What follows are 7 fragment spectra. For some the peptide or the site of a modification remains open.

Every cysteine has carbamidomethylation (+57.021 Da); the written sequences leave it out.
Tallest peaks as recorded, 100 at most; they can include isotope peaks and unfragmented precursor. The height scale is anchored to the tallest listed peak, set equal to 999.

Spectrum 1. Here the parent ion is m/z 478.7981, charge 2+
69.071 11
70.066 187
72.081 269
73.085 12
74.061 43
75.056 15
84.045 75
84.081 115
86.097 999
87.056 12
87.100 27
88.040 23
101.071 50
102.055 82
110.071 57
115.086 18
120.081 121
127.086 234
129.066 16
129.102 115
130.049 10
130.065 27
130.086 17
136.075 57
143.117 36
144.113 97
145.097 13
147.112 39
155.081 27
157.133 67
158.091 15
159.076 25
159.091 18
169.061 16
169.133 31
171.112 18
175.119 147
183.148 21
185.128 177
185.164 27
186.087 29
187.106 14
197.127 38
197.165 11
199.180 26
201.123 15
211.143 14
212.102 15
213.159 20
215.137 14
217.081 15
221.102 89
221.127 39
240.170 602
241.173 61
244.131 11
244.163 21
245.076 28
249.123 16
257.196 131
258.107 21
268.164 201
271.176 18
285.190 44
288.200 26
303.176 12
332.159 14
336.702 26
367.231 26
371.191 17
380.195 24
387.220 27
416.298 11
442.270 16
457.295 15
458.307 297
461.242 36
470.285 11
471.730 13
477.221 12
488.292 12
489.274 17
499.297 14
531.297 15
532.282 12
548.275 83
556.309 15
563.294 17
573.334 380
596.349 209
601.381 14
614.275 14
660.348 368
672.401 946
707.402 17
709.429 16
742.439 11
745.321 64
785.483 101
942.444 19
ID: K(carb)IVDGLIR [high]
Fragment annotation:
  72.081 Imm-V
  73.085 Imm-V+i
  86.097 Imm-L/I
  87.100 Imm-L/I+i
  88.040 Imm-D
  143.117 internal GL-CO
  144.113 a(1)
  158.091 y(1)-NH3
  171.112 internal GL
  175.119 y(1)
  185.164 internal IV-CO
  213.159 internal IV
  257.196 a(2)
  268.164 b(2)-NH3
  271.176 y(2)-NH3
  285.190 b(2)
  288.200 y(2)
  336.702 y(6)^2
  367.231 b(3)-NH3
  458.307 y(4)
  470.285 precursor-NH3^2
  556.309 b(5)
  573.334 y(5)
  672.401 y(6)
  785.483 y(7)

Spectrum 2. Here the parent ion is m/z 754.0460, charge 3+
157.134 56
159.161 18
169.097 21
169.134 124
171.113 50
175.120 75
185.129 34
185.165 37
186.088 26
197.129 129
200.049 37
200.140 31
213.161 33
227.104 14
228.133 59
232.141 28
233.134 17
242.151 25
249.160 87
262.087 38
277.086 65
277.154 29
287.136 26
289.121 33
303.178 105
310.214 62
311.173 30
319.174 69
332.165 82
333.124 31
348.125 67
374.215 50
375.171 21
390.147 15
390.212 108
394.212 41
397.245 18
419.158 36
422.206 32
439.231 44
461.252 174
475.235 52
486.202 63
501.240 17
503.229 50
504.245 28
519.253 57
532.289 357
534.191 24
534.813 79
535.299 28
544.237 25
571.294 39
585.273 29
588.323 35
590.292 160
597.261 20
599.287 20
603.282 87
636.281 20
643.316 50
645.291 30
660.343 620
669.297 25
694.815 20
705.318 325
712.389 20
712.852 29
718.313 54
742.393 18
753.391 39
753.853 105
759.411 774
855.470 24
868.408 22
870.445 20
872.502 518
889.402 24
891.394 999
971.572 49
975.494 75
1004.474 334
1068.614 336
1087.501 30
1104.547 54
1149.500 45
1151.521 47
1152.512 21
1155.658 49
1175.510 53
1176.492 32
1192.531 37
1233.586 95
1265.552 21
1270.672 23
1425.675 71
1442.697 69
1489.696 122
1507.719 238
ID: AIM(ox)EAADK(carb)TDSPVIVQASAGAR [high]
Fragment annotation:
  157.134 a(2)
  169.134 internal PV-CO
  175.120 y(1)
  185.129 b(2)
  185.165 internal VI-CO
  197.129 internal PV
  200.140 internal VQ-CO
  213.161 internal VI
  228.133 internal VQ
  277.086 internal M(ox)E
  287.136 internal DK(carb)
  303.178 y(3)
  310.214 internal PVI
  332.165 b(3)
  348.125 internal M(ox)EA
  374.215 y(4)
  397.245 internal SPVI
  419.158 internal M(ox)EAA
  461.252 y(5)
  532.289 y(6)
  534.813 y(11)^2
  544.237 b(10)-H2O^2
  585.273 b(6)-H2O
  603.282 b(6)
  636.281 b(12)-H2O^2
  643.316 y(7)-NH3
  645.291 b(12)^2
  660.343 y(7)
  694.815 b(13)^2
  718.313 b(7)
  742.393 y(8)-NH3
  759.411 y(8)
  855.470 y(9)-NH3
  872.502 y(9)
  889.402 b(8)
  971.572 y(10)
  1068.614 y(11)
  1155.658 y(12)
  1175.510 b(11)-NH3
  1192.531 b(11)
  1270.672 y(13)

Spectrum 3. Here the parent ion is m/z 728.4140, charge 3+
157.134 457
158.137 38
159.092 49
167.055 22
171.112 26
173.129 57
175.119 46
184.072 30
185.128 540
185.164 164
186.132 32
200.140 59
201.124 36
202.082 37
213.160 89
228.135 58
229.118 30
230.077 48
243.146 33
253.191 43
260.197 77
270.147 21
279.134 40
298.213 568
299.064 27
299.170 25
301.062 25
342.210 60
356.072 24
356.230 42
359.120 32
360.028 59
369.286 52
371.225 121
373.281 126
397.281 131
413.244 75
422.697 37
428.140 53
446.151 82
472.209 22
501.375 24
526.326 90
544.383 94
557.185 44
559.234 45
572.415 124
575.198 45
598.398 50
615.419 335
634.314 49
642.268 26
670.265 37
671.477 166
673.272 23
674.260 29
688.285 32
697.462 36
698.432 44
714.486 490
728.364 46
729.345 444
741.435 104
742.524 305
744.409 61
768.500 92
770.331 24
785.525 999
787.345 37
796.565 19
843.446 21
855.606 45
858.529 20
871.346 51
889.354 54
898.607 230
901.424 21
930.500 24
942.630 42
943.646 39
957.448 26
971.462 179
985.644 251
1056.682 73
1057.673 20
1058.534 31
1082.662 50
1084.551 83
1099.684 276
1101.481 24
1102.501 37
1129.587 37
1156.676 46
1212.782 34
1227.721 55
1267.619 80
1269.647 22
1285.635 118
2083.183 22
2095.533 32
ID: AILVESNDELNSLAVAK(carb)LLK [high]
Fragment annotation:
  157.134 a(2)
  158.137 a(2)+i
  171.112 internal AV
  173.129 internal SL-CO
  184.072 internal SN-H2O
  185.128 b(2)
  185.164 internal LV-CO
  186.132 b(2)+i
  200.140 internal LN-CO
  201.124 internal SL
  202.082 internal SN
  213.160 internal LV
  228.135 internal LN
  229.118 internal VE
  230.077 internal ND
  243.146 internal AK(carb)
  260.197 y(2)
  298.213 b(3)
  356.230 internal AK(carb)L
  359.120 internal NDE
  369.286 a(4)
  373.281 y(3)
  397.281 b(4)
  446.151 internal ESND
  526.326 b(5)
  544.383 y(4)
  598.398 y(5)-NH3
  615.419 y(5)
  697.462 y(6)-NH3
  714.486 y(6)
  768.500 y(7)-NH3
  785.525 y(7)
  898.607 y(8)
  971.462 b(9)
  985.644 y(9)
  1082.662 y(10)-NH3
  1084.551 b(10)
  1099.684 y(10)
  1267.619 b(12)-H2O
  1285.635 b(12)

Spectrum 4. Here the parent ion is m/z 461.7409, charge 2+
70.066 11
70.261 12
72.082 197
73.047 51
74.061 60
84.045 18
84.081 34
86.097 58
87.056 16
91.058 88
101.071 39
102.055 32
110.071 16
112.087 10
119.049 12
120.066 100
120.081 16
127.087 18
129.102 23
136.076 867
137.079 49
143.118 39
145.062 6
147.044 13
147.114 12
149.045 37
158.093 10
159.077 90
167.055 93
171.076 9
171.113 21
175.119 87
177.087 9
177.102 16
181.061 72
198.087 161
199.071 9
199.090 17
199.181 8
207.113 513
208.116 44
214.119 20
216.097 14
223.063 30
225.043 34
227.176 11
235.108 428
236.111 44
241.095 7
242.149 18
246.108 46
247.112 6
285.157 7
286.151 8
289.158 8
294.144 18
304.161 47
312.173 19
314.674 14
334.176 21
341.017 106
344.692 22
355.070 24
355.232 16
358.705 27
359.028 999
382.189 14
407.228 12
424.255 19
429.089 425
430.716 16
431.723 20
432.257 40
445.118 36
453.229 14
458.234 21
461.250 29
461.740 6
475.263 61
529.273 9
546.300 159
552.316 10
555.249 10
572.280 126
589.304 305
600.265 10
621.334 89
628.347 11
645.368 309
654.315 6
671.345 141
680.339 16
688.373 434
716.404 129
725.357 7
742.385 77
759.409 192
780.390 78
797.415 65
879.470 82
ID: YAVNK(carb)ER [high]
Fragment annotation:
  72.082 Imm-V
  84.045 Imm-E-H2O
  87.056 Imm-N
  102.055 Imm-E
  112.087 Imm-R-NH3
  136.076 Imm-Y
  137.079 Imm-Y+i
  143.118 internal AV-CO
  158.093 y(1)-NH3
  171.113 internal AV
  175.119 y(1)
  207.113 a(2)
  208.116 a(2)+i
  214.119 internal VN
  235.108 b(2)
  236.111 b(2)+i
  285.157 internal AVN
  286.151 y(2)-H2O
  304.161 y(2)
  334.176 b(3)
  344.692 y(5)^2
  453.229 precursor-NH3^2
  458.234 y(3)-NH3
  461.740 precursor^2
  475.263 y(3)
  572.280 y(4)-NH3
  589.304 y(4)
  671.345 y(5)-NH3
  688.373 y(5)
  742.385 y(6)-NH3
  759.409 y(6)

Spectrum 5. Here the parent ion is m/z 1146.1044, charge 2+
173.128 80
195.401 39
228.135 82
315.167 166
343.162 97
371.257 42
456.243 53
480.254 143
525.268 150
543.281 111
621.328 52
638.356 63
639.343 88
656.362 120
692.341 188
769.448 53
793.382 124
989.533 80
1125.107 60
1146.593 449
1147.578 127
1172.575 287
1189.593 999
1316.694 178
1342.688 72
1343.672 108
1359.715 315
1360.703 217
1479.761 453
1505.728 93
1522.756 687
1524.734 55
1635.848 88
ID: SINLDLIYGLPK(carb)QTPDSFAR [high]
Fragment annotation:
  173.128 a(2)
  228.135 internal IN
  315.167 b(3)
  343.162 internal NLD
  456.243 internal INLD
  480.254 y(4)
  525.268 b(5)-H2O
  543.281 b(5)
  638.356 b(6)-H2O
  639.343 b(6)-NH3
  656.362 b(6)
  692.341 y(6)
  769.448 b(7)
  793.382 y(7)
  989.533 b(9)
  1172.575 y(10)-NH3
  1189.593 y(10)
  1342.688 y(12)-NH3
  1359.715 y(12)
  1505.728 y(13)-NH3
  1522.756 y(13)
  1635.848 y(14)

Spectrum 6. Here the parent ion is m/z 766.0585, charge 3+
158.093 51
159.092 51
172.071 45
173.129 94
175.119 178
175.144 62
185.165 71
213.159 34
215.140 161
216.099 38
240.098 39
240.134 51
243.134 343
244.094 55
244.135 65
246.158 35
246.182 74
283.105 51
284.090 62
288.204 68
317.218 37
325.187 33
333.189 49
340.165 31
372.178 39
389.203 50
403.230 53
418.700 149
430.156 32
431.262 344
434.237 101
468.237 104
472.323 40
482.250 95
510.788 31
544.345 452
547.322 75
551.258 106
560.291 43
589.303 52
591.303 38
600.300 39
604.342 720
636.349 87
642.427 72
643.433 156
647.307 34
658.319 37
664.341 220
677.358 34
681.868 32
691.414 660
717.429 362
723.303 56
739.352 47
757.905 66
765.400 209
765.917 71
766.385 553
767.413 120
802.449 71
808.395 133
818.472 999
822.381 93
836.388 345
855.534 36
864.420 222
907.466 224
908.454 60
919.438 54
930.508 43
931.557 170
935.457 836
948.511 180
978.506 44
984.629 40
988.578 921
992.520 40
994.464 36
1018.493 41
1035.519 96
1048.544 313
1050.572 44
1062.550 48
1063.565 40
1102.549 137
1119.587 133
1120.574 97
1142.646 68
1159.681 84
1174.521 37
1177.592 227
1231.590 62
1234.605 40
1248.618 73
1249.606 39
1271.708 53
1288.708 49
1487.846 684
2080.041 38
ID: unknown

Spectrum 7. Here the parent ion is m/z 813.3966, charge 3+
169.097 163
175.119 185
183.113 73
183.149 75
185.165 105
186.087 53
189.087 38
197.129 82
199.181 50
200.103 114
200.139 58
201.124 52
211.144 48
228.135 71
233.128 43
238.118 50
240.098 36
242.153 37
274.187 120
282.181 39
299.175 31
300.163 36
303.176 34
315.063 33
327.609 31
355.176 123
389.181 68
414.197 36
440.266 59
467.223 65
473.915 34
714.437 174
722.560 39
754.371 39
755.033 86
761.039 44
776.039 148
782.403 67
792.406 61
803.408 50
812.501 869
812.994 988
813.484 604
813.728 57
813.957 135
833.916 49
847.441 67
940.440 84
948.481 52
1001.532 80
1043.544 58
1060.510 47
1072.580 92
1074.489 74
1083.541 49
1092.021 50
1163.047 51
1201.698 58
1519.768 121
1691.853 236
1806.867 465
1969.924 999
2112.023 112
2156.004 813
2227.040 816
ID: IPAWYDEAGNVYVGRDEVEVR picked at isotope +1 [low]; alternatively IPAWYDEAGN(deam)VYVGRDEVEVR [very low]
Fragment annotation (first sequence):
  169.097 internal PA
  175.119 y(1)
  183.149 a(2)
  211.144 b(2)
  274.187 y(2)
  282.181 b(3)
  355.176 internal PAW
  1969.924 y(17)
  2156.004 y(18)
  2227.040 y(19)

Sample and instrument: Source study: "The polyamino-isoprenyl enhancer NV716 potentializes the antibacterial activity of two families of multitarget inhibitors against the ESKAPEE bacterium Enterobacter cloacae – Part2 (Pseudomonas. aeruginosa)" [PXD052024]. Origin (species): Pseudomonas aeruginosa BWHPSA046. The peptides come from proteins digested with trypsin. The instrument in this experiment was Q Exactive Plus. Where isotope peaks gave a fragment's charge, it was converted to its singly charged m/z.